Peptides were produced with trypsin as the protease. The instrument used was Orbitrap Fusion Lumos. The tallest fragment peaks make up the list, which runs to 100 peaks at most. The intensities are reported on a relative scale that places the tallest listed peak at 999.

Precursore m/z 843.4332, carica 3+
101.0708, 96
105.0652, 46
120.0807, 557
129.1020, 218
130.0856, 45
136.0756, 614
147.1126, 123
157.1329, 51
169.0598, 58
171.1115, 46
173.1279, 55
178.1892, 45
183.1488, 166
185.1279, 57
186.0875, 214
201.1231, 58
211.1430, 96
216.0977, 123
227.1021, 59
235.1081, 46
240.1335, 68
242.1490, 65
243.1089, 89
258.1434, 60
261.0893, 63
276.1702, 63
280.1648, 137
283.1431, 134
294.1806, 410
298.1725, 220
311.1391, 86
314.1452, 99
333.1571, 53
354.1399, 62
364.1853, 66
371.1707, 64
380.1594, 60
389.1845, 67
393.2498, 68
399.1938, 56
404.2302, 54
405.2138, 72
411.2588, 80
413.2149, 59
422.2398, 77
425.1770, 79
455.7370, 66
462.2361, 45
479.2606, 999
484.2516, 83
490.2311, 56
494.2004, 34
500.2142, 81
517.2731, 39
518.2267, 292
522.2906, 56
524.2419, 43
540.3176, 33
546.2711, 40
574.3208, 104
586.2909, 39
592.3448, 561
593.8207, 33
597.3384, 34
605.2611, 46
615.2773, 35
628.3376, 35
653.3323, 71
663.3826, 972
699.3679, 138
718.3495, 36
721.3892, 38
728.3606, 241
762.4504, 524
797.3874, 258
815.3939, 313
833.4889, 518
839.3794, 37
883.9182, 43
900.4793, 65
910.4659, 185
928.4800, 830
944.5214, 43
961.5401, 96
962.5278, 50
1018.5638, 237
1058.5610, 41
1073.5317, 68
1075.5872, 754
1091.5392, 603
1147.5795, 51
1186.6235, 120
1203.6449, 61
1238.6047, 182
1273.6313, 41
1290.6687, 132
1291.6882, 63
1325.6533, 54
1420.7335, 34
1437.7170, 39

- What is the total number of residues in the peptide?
  Residues: 23.

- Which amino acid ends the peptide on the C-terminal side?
  Lysine, written K.

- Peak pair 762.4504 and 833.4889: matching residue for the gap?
  The step is 71.0385; alanine (A) has residue mass 71.0371 and matches it.

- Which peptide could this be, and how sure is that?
  KEMEPISIYFSQGGQAVAIGQFK [confident]

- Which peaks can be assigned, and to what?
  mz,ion
147.11,y1
294.18,y2
422.24,y3
479.26,y4
240.13,y4++
592.34,y5
663.38,y6
762.45,y7
833.49,y8
961.54,y9
1018.56,y10
1075.59,y11
1203.64,y12
1290.67,y13
258.14,b2
389.18,b3
518.23,b4
615.28,b5
728.36,b6
815.39,b7
928.48,b8
1091.54,b9
546.27,b9++
1238.60,b10
1325.65,b11
883.92,b16++
129.10,y1-H2O
130.09,y1-NH3
276.17,y2-H2O
404.23,y3-H2O
405.21,y3-NH3
462.24,y4-NH3
944.52,y9-NH3
1058.56,y11-NH3
1186.62,y12-NH3
593.82,y12-NH3++
1420.73,y14-NH3
371.17,b3-H2O
186.09,b3-H2O++
500.21,b4-H2O
797.39,b7-H2O
399.19,b7-H2O++
910.47,b8-H2O
455.74,b8-H2O++
1073.53,b9-H2O
718.35,b12-H2O++
490.23,a4
900.48,a8
157.13,int(AI-CO)
171.11,int(AV)
173.13,int(IS-CO)
183.15,int(PI-CO)
185.13,int(AI)
201.12,int(IS)
211.14,int(PI)
216.10,int(SQ)
227.10,int(EP)
235.11,int(FS)
242.15,int(AVA)
243.11,int(QGG)
261.09,int(EM)
283.14,int(YF-CO)
311.14,int(YF)
314.15,int(GGQA)
333.16,int(GQF)
364.19,int(SIY)
411.26,int(PISI)
574.32,int(PISIY)
721.39,int(PISIYF)
101.07,imm(Q)
120.08,imm(F)
136.08,imm(Y)

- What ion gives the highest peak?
  m/z 479.2606 is identified as y4, representing the last 4 residues (GQFK), charge 1+.

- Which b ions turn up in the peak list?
  b2, b3, b4, b5, b6, b7, b8, b9, b10, b11 and b16.